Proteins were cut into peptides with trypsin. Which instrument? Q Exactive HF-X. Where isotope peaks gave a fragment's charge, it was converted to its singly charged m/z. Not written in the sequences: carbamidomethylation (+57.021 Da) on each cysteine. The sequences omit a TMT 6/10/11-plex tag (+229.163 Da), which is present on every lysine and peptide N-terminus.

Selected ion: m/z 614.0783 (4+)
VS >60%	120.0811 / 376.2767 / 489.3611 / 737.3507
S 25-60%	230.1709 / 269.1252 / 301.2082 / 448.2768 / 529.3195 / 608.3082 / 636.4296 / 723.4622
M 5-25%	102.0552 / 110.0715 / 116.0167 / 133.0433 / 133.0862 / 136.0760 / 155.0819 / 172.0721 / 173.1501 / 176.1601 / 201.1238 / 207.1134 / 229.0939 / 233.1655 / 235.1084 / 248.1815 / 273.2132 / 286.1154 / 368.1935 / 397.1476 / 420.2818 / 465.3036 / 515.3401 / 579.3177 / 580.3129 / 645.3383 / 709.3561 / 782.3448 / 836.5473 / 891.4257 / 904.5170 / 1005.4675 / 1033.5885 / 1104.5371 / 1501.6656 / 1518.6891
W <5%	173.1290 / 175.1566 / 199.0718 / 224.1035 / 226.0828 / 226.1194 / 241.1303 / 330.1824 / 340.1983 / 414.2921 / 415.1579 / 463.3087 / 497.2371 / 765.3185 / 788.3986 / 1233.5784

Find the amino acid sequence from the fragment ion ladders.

The neutral mass calculated from the precursor m/z 614.0783 and charge 4+ is 2452.284 Da.

The y-ion series, read from the C-terminus, with a start of 19.018 (water plus a proton):
y1 376.2767: +357.2589 = K(+229.16)
y2 489.3611: +113.0844 = L/I
y3 636.4296: +147.0685 = F
y4 723.4622: +87.0326 = S
y5 836.5473: +113.0851 = L/I
From the final y ion to the whole peptide (MH+): 1616.74 = residues left unassigned

b ions read from the N-terminal end; the starting point is a proton (1.007):
b1 301.2082: +300.2009 = A with the terminal +229.16
b2 448.2768: +147.0686 = F
b3 608.3082: +160.0314 = C(+57.02)
b4 737.3507: +129.0425 = E
b6 891.4257: +154.0750 = possibly G + P
b7 1005.4675: +114.0418 = N
b8 1104.5371: +99.0696 = V
b9 1233.5784: +129.0413 = E
b? 1518.6891: +285.1107 = residues left unassigned

Joining the ladders at b 1518.6891 and y 836.5473: 99.06 = V

So far the sequence reads AFCE{154.0750}NVE{285.1107}VLSFLK, with masses in place of the unread parts. Any L could be I.

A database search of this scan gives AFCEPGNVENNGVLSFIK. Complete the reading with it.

154.0750 = PG (calculated 154.074)
285.1107 = NNG (calculated 285.107)
The whole peptide comes to 2452.283 Da, against 2452.284 measured.

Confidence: high
Ions assigned: 376.28 is y1 +K, 489.36 is y2 +I, 636.43 is y3 +F, 723.46 is y4 +S, 836.55 is y5 +L, 301.21 is b1 +A, 448.28 is b2 +F, 608.31 is b3 +C, 737.35 is b4 +E, 891.43 is b6 +PG, 1005.47 is b7 +N, 1104.54 is b8 +V, 1233.58 is b9 +E, 1518.69 is b12 +NNG, 1501.67 is b12-NH3, 273.21 is a1, 420.28 is a2, 580.31 is a3, 709.36 is a4, 155.08 is internal-PG, 172.07 is internal-GN, 173.13 is internal-LS-CO, 201.12 is internal-LS, 207.11 is internal-SF-CO, 229.09 is internal-NN, 235.11 is internal-SF, 269.13 is internal-PGN, 286.12 is internal-NNG, 368.19 is internal-PGNV, 415.16 is internal-ENNG, 497.24 is internal-PGNVE, 102.06 is Imm-E, 120.08 is Imm-F, 133.04 is Imm-C(cam), 230.17 is tag ion